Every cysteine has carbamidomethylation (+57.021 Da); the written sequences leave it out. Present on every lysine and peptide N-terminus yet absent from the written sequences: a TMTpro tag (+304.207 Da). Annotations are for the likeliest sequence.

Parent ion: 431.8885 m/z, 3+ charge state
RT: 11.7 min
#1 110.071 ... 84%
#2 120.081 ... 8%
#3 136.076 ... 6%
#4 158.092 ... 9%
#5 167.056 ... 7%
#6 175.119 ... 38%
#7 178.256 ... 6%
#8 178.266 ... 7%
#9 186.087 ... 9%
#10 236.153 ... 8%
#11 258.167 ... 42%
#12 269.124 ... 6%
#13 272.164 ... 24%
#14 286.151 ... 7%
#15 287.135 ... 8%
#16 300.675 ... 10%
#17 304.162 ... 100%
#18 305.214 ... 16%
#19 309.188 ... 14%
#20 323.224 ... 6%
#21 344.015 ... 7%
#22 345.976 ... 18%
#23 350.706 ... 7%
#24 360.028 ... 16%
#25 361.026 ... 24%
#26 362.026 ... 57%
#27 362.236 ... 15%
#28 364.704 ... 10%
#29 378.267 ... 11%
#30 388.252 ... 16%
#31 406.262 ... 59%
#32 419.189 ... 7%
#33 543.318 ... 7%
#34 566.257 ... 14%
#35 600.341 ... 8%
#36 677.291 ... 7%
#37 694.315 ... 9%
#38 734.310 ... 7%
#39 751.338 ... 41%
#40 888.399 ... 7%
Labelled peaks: 175.12 = y_1 +R | 304.16 = y_2 +E | 419.19 = y_3 +D | 566.26 = y_4 +F | 694.32 = y_5 +Q | 751.34 = y_6 +G | 888.40 = y_7 +H | 406.26 = b_1 +T | 543.32 = b_2 +H | 272.16 = b_2^2 | 600.34 = b_3 +G | 300.68 = b_3^2 | 364.70 = b_4^2 +Q | 158.09 = y_1-17 | 286.15 = y_2-18 | 287.14 = y_2-17 | 677.29 = y_5-17 | 734.31 = y_6-17 | 378.27 = a_1 | 186.09 = internal-GQ | 110.07 = immonium H | 120.08 = immonium F | 305.21 = tag ion
Leading candidate: THGQFDER (high)
Molecular formula: C49[13C]7H85N15[15N]2O18
Precursor error: +0.2 ppm
Explained intensity: 65%
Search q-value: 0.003
Protein match: Creatine kinase S-type, mitochondrial (Ckmt2, Q6P8J7)
Location: 151-158
Protein's organism: Mus musculus
Neutral mass: 1292.644 Da
Peptide ends: one end was not made by the enzyme

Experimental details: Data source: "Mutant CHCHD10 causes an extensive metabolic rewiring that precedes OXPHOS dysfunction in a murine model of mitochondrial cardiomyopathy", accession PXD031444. The sample was obtained from Mus musculus. Recorded for this sample: material: heart. Protease: trypsin. These are HCD spectra acquired on Orbitrap Fusion Lumos.